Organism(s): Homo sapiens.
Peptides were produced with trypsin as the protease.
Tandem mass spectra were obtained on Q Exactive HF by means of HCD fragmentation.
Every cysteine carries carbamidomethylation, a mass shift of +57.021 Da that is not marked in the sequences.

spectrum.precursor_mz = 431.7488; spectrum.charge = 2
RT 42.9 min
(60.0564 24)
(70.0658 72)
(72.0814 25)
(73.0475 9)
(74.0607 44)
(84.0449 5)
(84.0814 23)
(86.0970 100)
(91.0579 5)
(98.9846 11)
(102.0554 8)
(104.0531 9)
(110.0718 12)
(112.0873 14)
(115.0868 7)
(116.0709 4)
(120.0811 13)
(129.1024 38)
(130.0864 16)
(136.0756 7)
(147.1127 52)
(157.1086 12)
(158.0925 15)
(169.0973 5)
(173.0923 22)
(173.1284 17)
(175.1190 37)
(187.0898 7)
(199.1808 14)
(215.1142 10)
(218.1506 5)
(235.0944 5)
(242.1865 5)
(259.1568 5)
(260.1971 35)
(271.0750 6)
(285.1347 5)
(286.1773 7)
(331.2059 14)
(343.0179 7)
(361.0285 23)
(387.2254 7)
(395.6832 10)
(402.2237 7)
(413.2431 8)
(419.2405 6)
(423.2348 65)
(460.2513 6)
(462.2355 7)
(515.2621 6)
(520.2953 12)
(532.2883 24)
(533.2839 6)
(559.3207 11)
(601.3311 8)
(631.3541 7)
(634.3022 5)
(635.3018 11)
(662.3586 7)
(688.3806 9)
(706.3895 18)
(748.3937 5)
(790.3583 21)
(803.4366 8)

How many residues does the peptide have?
Its length is 7 residues.

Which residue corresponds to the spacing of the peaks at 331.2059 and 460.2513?
gap=129.0454; residue=glutamate (E); residue mass=129.0426

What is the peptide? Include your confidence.
RFVEVGR
Probability: 0.99

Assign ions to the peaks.
72.0814: V immonium | 84.0449: E-H2O immonium | 102.0554: E immonium | 112.0873: R-NH3 immonium | 120.0811: F immonium | 157.1086: y1-H2O | 158.0925: y1-NH3 | 175.1190: y1 | 215.1142: y2-NH3 | 331.2059: y3 | 423.2348: prec-NH3^2 | 460.2513: y4 | 515.2621: b4-NH3 | 532.2883: b4 | 559.3207: y5 | 631.3541: b5 | 688.3806: b6 | 706.3895: y6

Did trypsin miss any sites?
1, located after R1.

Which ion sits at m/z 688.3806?
m/z 688.3806 is due to b6, that is, the first 6 residues (RFVEVG), charge 1+.

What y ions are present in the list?
y1, y3, y4, y5 and y6.

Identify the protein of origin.
Large ribosomal subunit protein eL14 (RPL14, P50914), residues 5 to 11.